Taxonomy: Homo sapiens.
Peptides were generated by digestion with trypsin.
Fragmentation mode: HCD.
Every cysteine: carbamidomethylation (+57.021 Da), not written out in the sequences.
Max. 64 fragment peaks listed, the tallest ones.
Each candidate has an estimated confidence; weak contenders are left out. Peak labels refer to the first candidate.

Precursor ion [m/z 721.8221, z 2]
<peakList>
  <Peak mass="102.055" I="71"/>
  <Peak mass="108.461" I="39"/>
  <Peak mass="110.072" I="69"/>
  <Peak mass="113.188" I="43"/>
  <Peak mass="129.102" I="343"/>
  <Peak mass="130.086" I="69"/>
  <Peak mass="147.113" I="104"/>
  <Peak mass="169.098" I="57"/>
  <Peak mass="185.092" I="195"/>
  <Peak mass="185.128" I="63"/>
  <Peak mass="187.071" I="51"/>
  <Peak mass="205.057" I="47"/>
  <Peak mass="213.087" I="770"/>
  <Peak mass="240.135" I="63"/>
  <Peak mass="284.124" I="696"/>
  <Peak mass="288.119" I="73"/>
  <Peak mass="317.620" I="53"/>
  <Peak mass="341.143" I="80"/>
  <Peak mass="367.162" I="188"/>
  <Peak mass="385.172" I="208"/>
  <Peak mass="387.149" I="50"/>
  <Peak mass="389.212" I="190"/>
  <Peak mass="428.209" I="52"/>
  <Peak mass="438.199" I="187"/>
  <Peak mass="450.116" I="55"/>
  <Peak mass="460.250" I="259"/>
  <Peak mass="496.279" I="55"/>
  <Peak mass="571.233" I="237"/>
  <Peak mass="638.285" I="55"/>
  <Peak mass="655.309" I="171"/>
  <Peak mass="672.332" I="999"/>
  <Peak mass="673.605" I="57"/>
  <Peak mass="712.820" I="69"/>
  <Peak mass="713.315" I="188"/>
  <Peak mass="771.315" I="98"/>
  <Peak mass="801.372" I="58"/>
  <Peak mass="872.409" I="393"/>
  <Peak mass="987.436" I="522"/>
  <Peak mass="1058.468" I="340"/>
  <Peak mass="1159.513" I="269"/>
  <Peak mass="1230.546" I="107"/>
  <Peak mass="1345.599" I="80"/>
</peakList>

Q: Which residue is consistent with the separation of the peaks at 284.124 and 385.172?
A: A residue mass of 101.048, that of threonine (T), matches the observed gap of 101.048.

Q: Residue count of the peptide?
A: Number of residues: 14.

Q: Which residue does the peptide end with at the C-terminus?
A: Lysine, symbol K.

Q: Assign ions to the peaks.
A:
* 147.113 = y1
* 389.212 = y3
* 460.250 = y4
* 672.332 = y6
* 801.372 = y7
* 872.409 = y8
* 987.436 = y9
* 1058.468 = y10
* 1159.513 = y11
* 1230.546 = y12
* 1345.599 = y13
* 213.087 = b2
* 284.124 = b3
* 385.172 = b4
* 571.233 = b6
* 771.315 = b8
* 129.102 = y1-H2O
* 130.086 = y1-NH3
* 655.309 = y6-NH3
* 367.162 = b4-H2O
* 438.199 = b5-H2O
* 185.092 = a2
* 712.820 = precursor-H2O 2+
* 713.315 = precursor-NH3 2+
* 187.071 = internal DA
* 288.119 = internal DAT
* 387.149 = internal ADAE
* 102.055 = immonium E

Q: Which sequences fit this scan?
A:
1. PDATADAEPDANQK | 99%